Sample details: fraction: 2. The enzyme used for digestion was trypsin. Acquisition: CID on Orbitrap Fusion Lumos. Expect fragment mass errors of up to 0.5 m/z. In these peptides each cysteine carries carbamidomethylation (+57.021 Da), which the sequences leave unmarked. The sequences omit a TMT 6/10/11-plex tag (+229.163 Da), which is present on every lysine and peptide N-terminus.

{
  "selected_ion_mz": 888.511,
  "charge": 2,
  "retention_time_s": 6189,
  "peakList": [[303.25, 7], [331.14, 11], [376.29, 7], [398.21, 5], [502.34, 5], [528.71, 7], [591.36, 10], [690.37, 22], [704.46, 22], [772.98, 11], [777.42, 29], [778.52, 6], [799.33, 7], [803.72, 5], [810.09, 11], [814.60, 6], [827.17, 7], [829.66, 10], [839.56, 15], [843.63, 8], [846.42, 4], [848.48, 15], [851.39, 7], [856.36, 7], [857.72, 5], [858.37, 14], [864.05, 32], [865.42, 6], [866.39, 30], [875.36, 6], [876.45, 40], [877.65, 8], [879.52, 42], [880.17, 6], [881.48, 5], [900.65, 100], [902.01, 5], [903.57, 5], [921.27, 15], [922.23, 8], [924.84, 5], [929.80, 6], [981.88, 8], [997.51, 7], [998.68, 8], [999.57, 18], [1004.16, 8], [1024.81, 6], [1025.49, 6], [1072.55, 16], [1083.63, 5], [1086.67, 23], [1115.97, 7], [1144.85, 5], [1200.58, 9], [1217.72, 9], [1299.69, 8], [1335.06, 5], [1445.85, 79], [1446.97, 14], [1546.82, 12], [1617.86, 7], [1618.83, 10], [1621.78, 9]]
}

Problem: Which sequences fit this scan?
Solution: TPMMSVPVLNTK
Confidence in the match: 99%
Other contenders: n/a

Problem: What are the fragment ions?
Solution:
* 376.29 = y1
* 591.36 = y3
* 704.46 = y4
* 803.72 = y5
* 900.65 = y6
* 999.57 = y7
* 1086.67 = y8
* 1217.72 = y9
* 1445.85 = y11
* 331.14 = b1
* 690.37 = b4
* 777.42 = b5
* 876.45 = b6
* 1072.55 = b8
* 1299.69 = b10
* 858.37 = b6-H2O
* 303.25 = a1
* 848.48 = a6
* 879.52 = p-H2O(2+)
* 778.52 = b5 iso1
* 877.65 = b6 iso1
* 1446.97 = y11 iso1

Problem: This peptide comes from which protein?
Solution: DNA-directed RNA polymerase I subunit RPA1 (POLR1A, O95602), residues 1261 to 1272.

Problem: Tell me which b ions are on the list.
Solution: b1, b4, b5, b6, b8 and b10.

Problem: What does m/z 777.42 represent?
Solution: Identity of m/z 777.42: b5 - the first 5 residues (TPMMS), charge 1+.

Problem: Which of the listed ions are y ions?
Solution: y1, y3, y4, y5, y6, y7, y8, y9 and y11.